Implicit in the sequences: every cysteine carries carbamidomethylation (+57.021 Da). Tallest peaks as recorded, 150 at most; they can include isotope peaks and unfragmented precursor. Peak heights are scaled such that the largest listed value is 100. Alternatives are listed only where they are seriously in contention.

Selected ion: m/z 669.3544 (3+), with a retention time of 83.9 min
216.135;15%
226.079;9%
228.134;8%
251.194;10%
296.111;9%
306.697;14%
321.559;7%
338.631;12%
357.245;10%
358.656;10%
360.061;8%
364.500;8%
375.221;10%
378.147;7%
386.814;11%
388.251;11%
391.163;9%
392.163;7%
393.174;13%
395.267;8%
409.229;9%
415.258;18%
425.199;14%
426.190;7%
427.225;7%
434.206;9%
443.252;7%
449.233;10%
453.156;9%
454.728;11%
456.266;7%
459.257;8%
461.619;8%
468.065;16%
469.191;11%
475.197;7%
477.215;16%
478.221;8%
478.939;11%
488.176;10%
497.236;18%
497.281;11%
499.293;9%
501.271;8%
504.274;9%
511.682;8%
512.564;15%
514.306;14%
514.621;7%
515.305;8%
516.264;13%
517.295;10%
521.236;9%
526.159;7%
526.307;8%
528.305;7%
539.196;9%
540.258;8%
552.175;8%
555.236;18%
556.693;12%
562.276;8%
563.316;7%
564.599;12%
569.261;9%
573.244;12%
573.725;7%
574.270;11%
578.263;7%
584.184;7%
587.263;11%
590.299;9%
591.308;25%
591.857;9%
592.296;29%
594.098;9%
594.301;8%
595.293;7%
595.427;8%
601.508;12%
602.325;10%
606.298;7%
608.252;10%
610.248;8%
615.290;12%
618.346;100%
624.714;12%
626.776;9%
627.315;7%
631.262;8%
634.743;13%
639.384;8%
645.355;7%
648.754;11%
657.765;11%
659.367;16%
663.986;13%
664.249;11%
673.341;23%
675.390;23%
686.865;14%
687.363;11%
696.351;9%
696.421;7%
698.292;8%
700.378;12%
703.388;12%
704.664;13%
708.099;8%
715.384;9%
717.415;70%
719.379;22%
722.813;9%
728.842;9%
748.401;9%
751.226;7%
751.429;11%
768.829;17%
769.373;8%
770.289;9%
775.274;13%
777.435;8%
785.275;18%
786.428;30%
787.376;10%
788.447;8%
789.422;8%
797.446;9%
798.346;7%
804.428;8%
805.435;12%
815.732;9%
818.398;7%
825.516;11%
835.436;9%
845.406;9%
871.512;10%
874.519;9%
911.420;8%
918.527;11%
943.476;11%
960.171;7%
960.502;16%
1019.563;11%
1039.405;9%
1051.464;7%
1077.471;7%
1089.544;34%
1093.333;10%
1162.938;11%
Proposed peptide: IVVMM(ox)ITLENEVTELQK (possible); else IVVM(ox)MITLENEVTELQK (possible)
Too few site-determining ions to place the modification firmly.
Fragment ions for the first candidate: 388.251 (y3), 443.252 (internal VTEL), 499.293 (y4-18), 517.295 (y4), 526.307 (b5-64), 590.299 (b5), 618.346 (y5), 675.390 (a6), 700.378 (y6-17), 703.388 (b6), 717.415 (y6), 786.428 (b7-18), 804.428 (b7), 943.476 (y8-17), 960.502 (y8), 1089.544 (y9)

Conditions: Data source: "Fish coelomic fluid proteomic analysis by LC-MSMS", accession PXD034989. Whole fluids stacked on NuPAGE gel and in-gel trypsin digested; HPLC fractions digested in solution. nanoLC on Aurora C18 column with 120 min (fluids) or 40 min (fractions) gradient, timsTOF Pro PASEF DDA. Proteolytic enzyme: trypsin. The experiment used timsTOF Pro as its mass spectrometer.